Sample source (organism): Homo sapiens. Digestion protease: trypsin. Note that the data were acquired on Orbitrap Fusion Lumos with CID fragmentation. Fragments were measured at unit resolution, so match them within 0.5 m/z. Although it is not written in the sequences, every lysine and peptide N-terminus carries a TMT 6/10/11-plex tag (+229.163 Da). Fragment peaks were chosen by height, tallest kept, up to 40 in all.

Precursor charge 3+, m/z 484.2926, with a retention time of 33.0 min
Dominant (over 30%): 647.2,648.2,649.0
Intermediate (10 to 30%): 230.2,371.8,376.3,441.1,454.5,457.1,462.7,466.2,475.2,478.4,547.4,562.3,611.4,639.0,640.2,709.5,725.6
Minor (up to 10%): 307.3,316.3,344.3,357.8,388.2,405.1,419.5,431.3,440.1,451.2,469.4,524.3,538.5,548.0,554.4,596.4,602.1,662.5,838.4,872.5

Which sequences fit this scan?
NLREFWK
Confidence: 99%

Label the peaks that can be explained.
y1 = 376.3 | y2 = 562.3 | y3 = 709.5 | y4 = 838.4 | y6^2 = 554.4 | b1 = 344.3 | b3^2 = 307.3 | b4^2 = 371.8 | b6^2 = 538.5 | b3-NH3 = 596.4 | b5-NH3 = 872.5 | a1 = 316.3 | parent-H2O^3 = 478.4

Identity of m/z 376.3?
m/z 376.3: y1, the last residue (K), charge 1+.

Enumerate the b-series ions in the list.
b1, b3, b4 and b6.

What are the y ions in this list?
y1, y2, y3, y4 and y6.

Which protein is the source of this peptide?
Isovaleryl-CoA dehydrogenase, mitochondrial (IVD, P26440), residues 79 to 85.